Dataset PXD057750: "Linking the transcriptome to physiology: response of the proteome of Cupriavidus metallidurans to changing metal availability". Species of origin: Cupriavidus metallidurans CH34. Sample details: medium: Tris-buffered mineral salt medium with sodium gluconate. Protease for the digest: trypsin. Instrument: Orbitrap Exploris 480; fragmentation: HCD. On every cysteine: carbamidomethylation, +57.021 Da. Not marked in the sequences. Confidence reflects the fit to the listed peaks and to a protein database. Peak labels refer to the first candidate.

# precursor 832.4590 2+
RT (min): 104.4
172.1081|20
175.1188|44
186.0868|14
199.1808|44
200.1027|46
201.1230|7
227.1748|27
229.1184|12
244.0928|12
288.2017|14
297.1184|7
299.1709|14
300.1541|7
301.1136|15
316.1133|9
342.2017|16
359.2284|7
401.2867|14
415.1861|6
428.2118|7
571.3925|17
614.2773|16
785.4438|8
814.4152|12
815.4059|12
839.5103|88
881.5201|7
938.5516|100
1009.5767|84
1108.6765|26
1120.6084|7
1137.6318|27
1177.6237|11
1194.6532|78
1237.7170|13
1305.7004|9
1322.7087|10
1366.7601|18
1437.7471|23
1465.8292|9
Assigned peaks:
175.1188	y1
288.2017	y2
401.2867	y3
571.3925	y5
881.5201	y8
1009.5767	y10
1137.6318	y11
1194.6532	y12
1322.7087	y13
1437.7471	y14
227.1748	b2
342.2017	b3
1120.6084	y11-NH3
1177.6237	y12-NH3
1305.7004	y13-NH3
199.1808	a2
172.1081	int. QA-CO
186.0868	int. QG
200.1027	int. QA
201.1230	int. LD-CO
229.1184	int. LD
244.0928	int. DQ
301.1136	int. DQG
Peptide call: LLDQGQAGD[Dehydrated]NVGLLLR
Certainty: 85%
Close rivals: nothing close
Elemental formula: C72H122N22O23; Calculated monoisotopic mass: 1662.9053 Da; Error: -1.1 ppm; Bonds covered: 10 of 15; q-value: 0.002; Protein: Elongation factor Tu (tuf1, Q1LI13); Protein positions: 267-282; Taxon: Cupriavidus metallidurans; Observed mass: 1662.903 Da; Order not fixed by the main ion series: A7-G8, D9-V11, G12-L13